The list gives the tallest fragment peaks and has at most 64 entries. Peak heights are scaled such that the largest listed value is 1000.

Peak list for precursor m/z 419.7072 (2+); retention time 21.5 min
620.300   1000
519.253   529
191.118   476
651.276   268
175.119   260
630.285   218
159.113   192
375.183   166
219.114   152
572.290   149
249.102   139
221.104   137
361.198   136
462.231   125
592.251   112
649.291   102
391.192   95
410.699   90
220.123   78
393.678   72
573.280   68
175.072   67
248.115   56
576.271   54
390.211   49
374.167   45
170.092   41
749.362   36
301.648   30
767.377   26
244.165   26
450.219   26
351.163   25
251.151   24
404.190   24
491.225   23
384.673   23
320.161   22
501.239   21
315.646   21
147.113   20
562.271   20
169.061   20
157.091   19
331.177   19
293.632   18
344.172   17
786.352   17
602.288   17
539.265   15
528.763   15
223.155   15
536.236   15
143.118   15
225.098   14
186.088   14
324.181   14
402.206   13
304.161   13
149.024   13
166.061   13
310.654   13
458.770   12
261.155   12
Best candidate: AFTGASER (99%)
Modifications: none
Elemental formula: C35H55N11O13
Calculated monoisotopic mass: 837.3981 Da
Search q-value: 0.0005
Stretches of unproven order: A1-F2
Assignments: 175.119 is y1 +R | 304.161 is y2 +E | 391.192 is y3 +S | 462.231 is y4 +A | 519.253 is y5 +G | 620.300 is y6 +T | 310.654 is y6^2 | 219.114 is b2 +AF | 320.161 is b3 +T | 374.167 is y3-NH3 | 501.239 is y5-H2O | 602.288 is y6-H2O | 301.648 is y6-H2O^2 | 749.362 is y7-H2O | 375.183 is y7-H2O^2 | 191.118 is a2 | 410.699 is precursor-H2O^2

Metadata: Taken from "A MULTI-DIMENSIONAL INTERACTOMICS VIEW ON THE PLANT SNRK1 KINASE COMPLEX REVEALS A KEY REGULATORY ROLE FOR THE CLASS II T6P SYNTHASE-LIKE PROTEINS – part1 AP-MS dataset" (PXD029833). The sample comes from Arabidopsis thaliana. Protease: trypsin.